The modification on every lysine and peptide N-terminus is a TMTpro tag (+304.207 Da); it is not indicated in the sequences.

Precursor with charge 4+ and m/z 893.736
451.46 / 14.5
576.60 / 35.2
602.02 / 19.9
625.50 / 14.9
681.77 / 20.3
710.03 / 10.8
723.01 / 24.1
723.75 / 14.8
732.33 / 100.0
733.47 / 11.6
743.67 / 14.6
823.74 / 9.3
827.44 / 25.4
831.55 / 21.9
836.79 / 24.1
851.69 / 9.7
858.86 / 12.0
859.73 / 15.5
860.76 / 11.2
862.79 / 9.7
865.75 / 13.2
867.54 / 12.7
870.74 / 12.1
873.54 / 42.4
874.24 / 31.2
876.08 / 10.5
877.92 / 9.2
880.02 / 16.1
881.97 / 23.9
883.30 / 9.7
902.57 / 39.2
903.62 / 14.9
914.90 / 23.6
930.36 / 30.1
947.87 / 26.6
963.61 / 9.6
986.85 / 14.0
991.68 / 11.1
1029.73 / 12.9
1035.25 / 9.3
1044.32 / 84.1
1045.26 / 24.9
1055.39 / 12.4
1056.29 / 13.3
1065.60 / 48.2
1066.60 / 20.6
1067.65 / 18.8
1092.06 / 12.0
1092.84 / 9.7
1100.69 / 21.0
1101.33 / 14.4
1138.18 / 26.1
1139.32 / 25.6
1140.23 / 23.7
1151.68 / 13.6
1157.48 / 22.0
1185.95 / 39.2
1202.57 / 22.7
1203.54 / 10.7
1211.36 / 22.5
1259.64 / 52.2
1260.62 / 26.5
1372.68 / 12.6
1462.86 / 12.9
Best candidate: IRFPGFEPLTPWILDLLGHYAVMNNPTR [0.99]
Modifications: only the fixed ones | Explained intensity: 60% | Backbone bonds with an ion: 14 of 27 | Taxon: Homo sapiens | Stretches of unproven order: I1-E7, P8-L9, P11-W12, M23-R28
Fragment assignments:
451.46 / 14.5 (n/a)
576.60 / 35.2 (b7++)
602.02 / 19.9 (y10++)
625.50 / 14.9 (n/a)
681.77 / 20.3 (b9++)
710.03 / 10.8 (n/a)
723.01 / 24.1 (n/a)
723.75 / 14.8 (n/a)
732.33 / 100.0 (y6)
733.47 / 11.6 (y6 13C)
743.67 / 14.6 (y13++)
823.74 / 9.3 (n/a)
827.44 / 25.4 (n/a)
831.55 / 21.9 (y7)
836.79 / 24.1 (b19+++)
851.69 / 9.7 (n/a)
858.86 / 12.0 (n/a)
859.73 / 15.5 (n/a)
860.76 / 11.2 (n/a)
862.79 / 9.7 (n/a)
865.75 / 13.2 (n/a)
867.54 / 12.7 (n/a)
870.74 / 12.1 (n/a)
873.54 / 42.4 (b12++)
874.24 / 31.2 (n/a)
876.08 / 10.5 (n/a)
877.92 / 9.2 (n/a)
880.02 / 16.1 (n/a)
881.97 / 23.9 (n/a)
883.30 / 9.7 (n/a)
902.57 / 39.2 (y8)
903.62 / 14.9 (y8 13C)
914.90 / 23.6 (n/a)
930.36 / 30.1 (b13++)
947.87 / 26.6 (b22+++)
963.61 / 9.6 (n/a)
986.85 / 14.0 (b14++)
991.68 / 11.1 (n/a)
1029.73 / 12.9 (n/a)
1035.25 / 9.3 (b15-H2O++)
1044.32 / 84.1 (b15++)
1045.26 / 24.9 (n/a)
1055.39 / 12.4 (n/a)
1056.29 / 13.3 (n/a)
1065.60 / 48.2 (y9)
1066.60 / 20.6 (y9 13C)
1067.65 / 18.8 (n/a)
1092.06 / 12.0 (n/a)
1092.84 / 9.7 (n/a)
1100.69 / 21.0 (b16++)
1101.33 / 14.4 (n/a)
1138.18 / 26.1 (n/a)
1139.32 / 25.6 (n/a)
1140.23 / 23.7 (n/a)
1151.68 / 13.6 (b7)
1157.48 / 22.0 (b17++)
1185.95 / 39.2 (b18++)
1202.57 / 22.7 (y10)
1203.54 / 10.7 (y10 13C)
1211.36 / 22.5 (y21++)
1259.64 / 52.2 (y11)
1260.62 / 26.5 (y11 13C)
1372.68 / 12.6 (y12)
1462.86 / 12.9 (b10)

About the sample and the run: The sample was taken from Homo sapiens. The sample: strain: HEK293T; material: cultured cells; extract: AHA-labelled newly synthesized proteins, streptavidin enrichment. For digestion, trypsin was used. For these measurements the instrument was Orbitrap Fusion Lumos and fragmentation was done by CID. Fragment tolerance: 0.5 m/z.